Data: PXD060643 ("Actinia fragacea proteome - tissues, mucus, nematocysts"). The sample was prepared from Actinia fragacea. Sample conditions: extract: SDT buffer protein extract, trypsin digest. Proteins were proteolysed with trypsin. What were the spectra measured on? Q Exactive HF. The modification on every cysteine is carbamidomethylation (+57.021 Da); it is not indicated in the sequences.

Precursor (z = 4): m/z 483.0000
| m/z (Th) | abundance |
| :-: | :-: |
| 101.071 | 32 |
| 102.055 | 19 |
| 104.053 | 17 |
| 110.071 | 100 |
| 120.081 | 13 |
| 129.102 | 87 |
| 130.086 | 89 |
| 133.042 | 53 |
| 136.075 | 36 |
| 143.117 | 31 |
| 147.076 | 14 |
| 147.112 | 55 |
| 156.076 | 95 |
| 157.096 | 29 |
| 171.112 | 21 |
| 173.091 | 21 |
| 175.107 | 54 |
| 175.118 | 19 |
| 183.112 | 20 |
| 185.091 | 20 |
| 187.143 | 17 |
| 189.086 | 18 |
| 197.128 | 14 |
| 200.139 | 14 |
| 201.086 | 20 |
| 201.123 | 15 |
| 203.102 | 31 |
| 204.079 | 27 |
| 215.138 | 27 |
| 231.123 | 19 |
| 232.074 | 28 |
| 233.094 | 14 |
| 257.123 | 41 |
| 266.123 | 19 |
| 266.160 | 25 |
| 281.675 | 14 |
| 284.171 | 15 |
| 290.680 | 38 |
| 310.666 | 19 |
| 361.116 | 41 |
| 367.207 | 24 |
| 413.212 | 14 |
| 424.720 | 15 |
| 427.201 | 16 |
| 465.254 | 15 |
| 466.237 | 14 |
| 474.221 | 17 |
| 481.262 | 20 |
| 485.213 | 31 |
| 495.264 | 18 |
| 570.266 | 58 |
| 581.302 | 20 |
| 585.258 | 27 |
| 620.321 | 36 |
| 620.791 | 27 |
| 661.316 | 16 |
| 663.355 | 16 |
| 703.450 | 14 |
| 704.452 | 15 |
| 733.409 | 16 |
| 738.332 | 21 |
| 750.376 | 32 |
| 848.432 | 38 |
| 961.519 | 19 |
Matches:
1. KHQTLCAEIDIHQAHK, high
Mods: only the fixed ones; Calculated monoisotopic mass: 1927.9687 Da; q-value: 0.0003; Protein: Spectrin beta chain (LOC116290061, A0A6P8HCV3); Position in protein: 1572-1587; Residues whose order the peaks leave open: K1-H2, Q3-T4, A7-E8, H12-A14
Ions assigned:
101.071: immonium Q
102.055: immonium E
110.071: immonium H
129.102: y1-H2O+
130.086: y1-NH3+
133.042: immonium C(cam)
147.112: y1+
266.160: b2+
284.171: y2+
310.666: y5++
361.116: int(CAE)
367.207: y6++
424.720: y7++
465.254: y4-H2O+
466.237: y4-NH3+
474.221: int(HQAH)
481.262: y8++
495.264: b4+
581.302: y10++
620.321: y5+
661.316: y11++
733.409: y6+
848.432: y7+
961.519: y8+